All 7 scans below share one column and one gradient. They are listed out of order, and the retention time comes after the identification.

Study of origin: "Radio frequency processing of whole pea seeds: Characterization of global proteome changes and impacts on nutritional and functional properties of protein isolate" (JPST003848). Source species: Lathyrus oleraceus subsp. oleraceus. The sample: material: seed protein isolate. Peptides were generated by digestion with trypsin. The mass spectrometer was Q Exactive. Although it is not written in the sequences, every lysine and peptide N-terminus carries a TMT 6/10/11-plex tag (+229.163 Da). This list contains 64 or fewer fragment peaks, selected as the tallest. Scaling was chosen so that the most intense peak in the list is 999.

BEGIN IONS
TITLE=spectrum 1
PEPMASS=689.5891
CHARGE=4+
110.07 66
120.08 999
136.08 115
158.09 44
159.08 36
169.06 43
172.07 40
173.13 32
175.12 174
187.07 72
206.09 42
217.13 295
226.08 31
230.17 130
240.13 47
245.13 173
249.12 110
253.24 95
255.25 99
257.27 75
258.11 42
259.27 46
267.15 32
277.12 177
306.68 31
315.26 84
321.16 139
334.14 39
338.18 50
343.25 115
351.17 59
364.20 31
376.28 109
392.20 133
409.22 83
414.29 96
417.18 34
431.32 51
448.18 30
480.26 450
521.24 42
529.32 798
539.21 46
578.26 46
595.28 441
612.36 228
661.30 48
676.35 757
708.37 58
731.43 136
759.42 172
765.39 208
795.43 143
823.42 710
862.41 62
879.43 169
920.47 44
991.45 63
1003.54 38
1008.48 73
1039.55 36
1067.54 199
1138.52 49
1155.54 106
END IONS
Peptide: IADM(ox)FPFFEGTVFENGIDAAYR
Certainty: very strong, 99%
Assignments:
175.12 y1
338.18 y2
409.22 y3
480.26 y4
595.28 y5
708.37 y6
765.39 y7
879.43 y8
1008.48 y9
1155.54 y10
343.25 b1
414.29 b2
529.32 b3
676.35 b4
823.42 b5
920.47 b6
1067.54 b7
158.09 y1-NH3
321.16 y2-NH3
392.20 y3-NH3
578.26 y5-NH3
862.41 y8-NH3
991.45 y9-NH3
1138.52 y10-NH3
612.36 b4-CH4SO
759.42 b5-CH4SO
1003.54 b7-CH4SO
315.26 a1
795.43 a5
1039.55 a7
159.08 internal-GT
172.07 internal-NG
187.07 internal-AD
217.13 internal-FP-CO
245.13 internal-FP
249.12 internal-FE-CO
258.11 internal-DAA
277.12 internal-FE
334.14 internal-FEG
448.18 internal-FENG
521.24 internal-PFFE
120.08 F immonium
136.08 Y immonium
230.17 cleaved tag
RT (min): 93.4

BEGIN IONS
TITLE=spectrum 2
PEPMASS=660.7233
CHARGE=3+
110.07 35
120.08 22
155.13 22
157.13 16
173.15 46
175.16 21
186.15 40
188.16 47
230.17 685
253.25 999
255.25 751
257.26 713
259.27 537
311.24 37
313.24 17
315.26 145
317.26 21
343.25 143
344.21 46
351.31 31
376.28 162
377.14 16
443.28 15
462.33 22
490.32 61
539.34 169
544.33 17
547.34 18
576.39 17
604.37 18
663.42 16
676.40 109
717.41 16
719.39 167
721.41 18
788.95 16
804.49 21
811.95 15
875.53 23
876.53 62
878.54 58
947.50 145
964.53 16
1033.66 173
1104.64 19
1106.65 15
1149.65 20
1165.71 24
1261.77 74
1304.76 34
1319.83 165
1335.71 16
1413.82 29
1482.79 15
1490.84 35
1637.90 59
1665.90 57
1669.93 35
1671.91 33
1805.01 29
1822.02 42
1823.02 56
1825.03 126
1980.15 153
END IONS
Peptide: LFGGDIDKHYK
Certainty: strong, 95%
Assignments:
376.28 y1
539.34 y2
676.40 y3
1033.66 y4
1261.77 y6
717.41 y8++
1490.84 y9
1637.90 y10
343.25 b1
490.32 b2
547.34 b3
604.37 b4
719.39 b5
947.50 b7
1304.76 b8
721.41 b9++
315.26 a1
462.33 a2
1980.15 prec
377.14 internal-FGGD
110.07 H immonium
120.08 F immonium
230.17 cleaved tag
RT (min): 48.4

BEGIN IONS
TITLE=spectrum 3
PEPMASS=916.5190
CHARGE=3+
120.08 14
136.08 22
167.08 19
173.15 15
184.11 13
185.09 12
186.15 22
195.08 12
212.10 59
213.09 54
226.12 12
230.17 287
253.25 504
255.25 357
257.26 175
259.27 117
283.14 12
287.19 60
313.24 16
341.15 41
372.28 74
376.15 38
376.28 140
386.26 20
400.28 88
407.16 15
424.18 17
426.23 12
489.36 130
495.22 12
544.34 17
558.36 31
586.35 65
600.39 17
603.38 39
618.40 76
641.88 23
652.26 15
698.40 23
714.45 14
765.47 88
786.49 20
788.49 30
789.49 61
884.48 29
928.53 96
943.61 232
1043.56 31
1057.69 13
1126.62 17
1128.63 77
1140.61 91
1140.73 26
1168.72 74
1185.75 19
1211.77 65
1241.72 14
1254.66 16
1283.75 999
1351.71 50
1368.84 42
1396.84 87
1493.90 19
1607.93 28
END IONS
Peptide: GIWKPQDIPNPDYFELK
Certainty: very strong, 99%
Assignments:
376.28 y1
489.36 y2
618.40 y3
765.47 y4
928.53 y5
1043.56 y6
1140.61 y7
1254.66 y8
1351.71 y9
287.19 b1
400.28 b2
586.35 b3
943.61 b4
1168.72 b6
1283.75 b7
1396.84 b8
1493.90 b9
1607.93 b10
600.39 y3-H2O
372.28 a2
558.36 a3
1140.73 a6
1368.84 a8
184.11 internal-PN-CO
185.09 internal-PD-CO
212.10 internal-PN
213.09 internal-PD
226.12 internal-PQ
341.15 internal-PQD
376.15 internal-PDY
424.18 internal-PNPD
544.34 internal-WK
652.26 internal-PDYFE
698.40 internal-KPQD
120.08 F immonium
136.08 Y immonium
230.17 cleaved tag
RT (min): 74.4

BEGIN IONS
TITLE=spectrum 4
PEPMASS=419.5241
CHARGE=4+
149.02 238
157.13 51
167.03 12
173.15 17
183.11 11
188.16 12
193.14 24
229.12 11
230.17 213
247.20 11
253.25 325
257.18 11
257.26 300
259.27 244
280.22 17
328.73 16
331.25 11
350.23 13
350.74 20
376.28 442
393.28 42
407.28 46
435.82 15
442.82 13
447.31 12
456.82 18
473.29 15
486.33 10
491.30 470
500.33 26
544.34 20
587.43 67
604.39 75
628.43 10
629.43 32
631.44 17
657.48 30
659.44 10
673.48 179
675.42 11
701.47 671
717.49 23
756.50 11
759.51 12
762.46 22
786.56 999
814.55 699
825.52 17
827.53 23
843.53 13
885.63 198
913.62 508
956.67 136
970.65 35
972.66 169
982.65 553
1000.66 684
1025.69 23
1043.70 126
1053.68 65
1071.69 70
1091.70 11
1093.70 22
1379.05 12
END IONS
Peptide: KNIVSALDK
Certainty: very strong, 99%
Assignments:
376.28 y1
491.30 y2
604.39 y3
675.42 y4
762.46 y5
587.43 b1
701.47 b2
814.55 b3
913.62 b4
1000.66 b5
1071.69 b6
473.29 y2-H2O
982.65 b5-H2O
1053.68 b6-H2O
673.48 a2
786.56 a3
885.63 a4
972.66 a5
1043.70 a6
229.12 internal-LD
230.17 cleaved tag
RT (min): 47.8

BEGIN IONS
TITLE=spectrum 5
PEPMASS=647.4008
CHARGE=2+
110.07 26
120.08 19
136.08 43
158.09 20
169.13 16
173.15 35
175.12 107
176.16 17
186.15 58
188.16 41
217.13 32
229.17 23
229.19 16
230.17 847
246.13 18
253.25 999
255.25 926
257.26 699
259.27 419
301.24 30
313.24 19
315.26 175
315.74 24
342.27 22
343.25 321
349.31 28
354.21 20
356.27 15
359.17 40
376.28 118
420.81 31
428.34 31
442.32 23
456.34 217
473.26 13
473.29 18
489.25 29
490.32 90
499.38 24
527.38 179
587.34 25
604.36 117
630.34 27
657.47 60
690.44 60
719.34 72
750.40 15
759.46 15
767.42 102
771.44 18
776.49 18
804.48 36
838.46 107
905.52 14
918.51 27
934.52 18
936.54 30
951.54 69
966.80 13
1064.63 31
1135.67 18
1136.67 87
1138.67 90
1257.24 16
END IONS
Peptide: LLAYNNK
Certainty: very strong, 99%
Assignments:
376.28 y1
490.32 y2
604.36 y3
767.42 y4
838.46 y5
951.54 y6
343.25 b1
456.34 b2
527.38 b3
690.44 b4
804.48 b5
473.29 y2-NH3
587.34 y3-NH3
750.40 y4-NH3
934.52 y6-NH3
315.26 a1
428.34 a2
499.38 a3
776.49 a5
136.08 Y immonium
230.17 cleaved tag
RT (min): 45.9

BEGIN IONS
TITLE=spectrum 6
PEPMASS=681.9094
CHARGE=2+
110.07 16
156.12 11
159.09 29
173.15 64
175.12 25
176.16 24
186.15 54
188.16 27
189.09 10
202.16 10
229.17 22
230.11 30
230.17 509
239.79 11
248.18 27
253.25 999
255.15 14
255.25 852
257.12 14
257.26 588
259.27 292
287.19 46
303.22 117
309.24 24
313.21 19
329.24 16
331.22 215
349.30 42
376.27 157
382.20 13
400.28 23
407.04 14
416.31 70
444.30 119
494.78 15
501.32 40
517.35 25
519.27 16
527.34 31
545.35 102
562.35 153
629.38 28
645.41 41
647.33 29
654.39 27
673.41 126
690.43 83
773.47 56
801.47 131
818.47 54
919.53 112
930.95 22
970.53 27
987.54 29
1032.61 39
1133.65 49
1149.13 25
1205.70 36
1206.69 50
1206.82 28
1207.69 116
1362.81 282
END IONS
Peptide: TITQQWK
Certainty: very strong, 99%
Assignments:
376.27 y1
562.35 y2
818.47 y4
919.53 y5
1032.61 y6
331.22 b1
444.30 b2
545.35 b3
673.41 b4
801.47 b5
987.54 b6
527.34 b3-H2O
970.53 b6-NH3
303.22 a1
416.31 a2
517.35 a3
645.41 a4
773.47 a5
1362.81 prec
159.09 W immonium
230.17 cleaved tag
RT (min): 43.7

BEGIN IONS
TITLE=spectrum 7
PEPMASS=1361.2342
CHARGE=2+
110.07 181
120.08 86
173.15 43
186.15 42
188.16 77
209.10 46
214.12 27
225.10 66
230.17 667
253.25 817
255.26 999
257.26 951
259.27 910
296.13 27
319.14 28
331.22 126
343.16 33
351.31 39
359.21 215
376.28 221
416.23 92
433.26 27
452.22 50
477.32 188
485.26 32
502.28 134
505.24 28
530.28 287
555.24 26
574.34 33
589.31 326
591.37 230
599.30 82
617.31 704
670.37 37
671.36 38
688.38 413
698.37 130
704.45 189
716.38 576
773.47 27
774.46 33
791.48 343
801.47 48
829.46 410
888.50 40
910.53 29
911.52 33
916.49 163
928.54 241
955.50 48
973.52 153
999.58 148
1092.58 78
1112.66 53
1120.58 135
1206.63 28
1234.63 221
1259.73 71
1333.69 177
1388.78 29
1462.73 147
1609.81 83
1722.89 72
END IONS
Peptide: EGNSVLSGFNVEFLAHSLNTK
Certainty: very strong, 99%
Assignments:
376.28 y1
477.32 y2
591.37 y3
704.45 y4
791.48 y5
928.54 y6
999.58 y7
1112.66 y8
1259.73 y9
1388.78 y10
359.21 b1
416.23 b2
530.28 b3
617.31 b4
716.38 b5
829.46 b6
916.49 b7
973.52 b8
1120.58 b9
1234.63 b10
1333.69 b11
1462.73 b12
1609.81 b13
1722.89 b14
574.34 y3-NH3
773.47 y5-H2O
774.46 y5-NH3
910.53 y6-H2O
911.52 y6-NH3
599.30 b4-H2O
698.37 b5-H2O
955.50 b8-H2O
331.22 a1
502.28 a3
589.31 a4
688.38 a5
801.47 a6
888.50 a7
1092.58 a9
1206.63 a10
209.10 internal-AH
214.12 internal-NV
225.10 internal-HS
296.13 internal-AHS
319.14 internal-GFN
343.16 internal-NVE
452.22 internal-HSLN
110.07 H immonium
120.08 F immonium
230.17 cleaved tag
RT (min): 76.9